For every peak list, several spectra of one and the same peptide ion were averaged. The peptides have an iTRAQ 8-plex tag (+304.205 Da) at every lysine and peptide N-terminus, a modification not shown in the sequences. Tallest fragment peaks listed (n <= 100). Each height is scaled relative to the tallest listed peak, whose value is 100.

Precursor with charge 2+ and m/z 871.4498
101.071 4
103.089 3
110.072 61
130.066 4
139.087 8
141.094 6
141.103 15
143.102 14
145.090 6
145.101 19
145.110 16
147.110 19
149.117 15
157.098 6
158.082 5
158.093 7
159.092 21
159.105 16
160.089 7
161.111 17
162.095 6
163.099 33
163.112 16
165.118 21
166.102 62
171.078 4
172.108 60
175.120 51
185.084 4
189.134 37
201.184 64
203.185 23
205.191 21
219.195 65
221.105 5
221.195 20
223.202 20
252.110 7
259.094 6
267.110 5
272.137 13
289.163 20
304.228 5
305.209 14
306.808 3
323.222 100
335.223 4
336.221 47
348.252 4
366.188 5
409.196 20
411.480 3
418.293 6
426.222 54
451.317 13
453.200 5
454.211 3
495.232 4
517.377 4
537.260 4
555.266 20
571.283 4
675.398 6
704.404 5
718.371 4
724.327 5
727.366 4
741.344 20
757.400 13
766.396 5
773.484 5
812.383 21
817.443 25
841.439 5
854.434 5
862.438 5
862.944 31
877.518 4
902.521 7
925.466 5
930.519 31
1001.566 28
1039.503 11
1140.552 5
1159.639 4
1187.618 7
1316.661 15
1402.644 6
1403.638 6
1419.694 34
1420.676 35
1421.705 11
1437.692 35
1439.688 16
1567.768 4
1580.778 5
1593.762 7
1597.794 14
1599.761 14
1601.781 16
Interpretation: Q[Gln->pyro-Glu]VSTNLAWEHNR [very strong, 99%]
Chemical formula: C69[13C]7H116N23[15N]O23; Calculated mass: 1740.8850 Da; Bonds covered: 9 of 11; Organism: Escherichia coli; Order not fixed by the main ion series: Q1-S3
Annotated peaks:
y(1) +R 175.120
y(2) +N 289.163
y(3) +H 426.222
y(4) +E 555.266
y(5) +W 741.344
y(6) +A 812.383
y(7) +L 925.466
y(8) +N 1039.503
y(9) +T 1140.552
b(5) 817.443
b(6) +L 930.519
b(7) +A 1001.566
b(8) +W 1187.618
b(9) +E 1316.661
b(10)^2 +H 727.366
b(11) +N 1567.768
y(1)-NH3 158.093
y(2)-NH3 272.137
y(3)-NH3 409.196
y(4)-H2O 537.260
y(5)-NH3 724.327
b(10)-H2O^2 718.371
a(6) 902.521
a(8) 1159.639
precursor-H2O^2 862.438
precursor-NH3^2 862.944
H immonium 110.072
W immonium 159.092
whole tag 305.209

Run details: Organism: Escherichia coli. For these spectra the fragmentation method was HCD.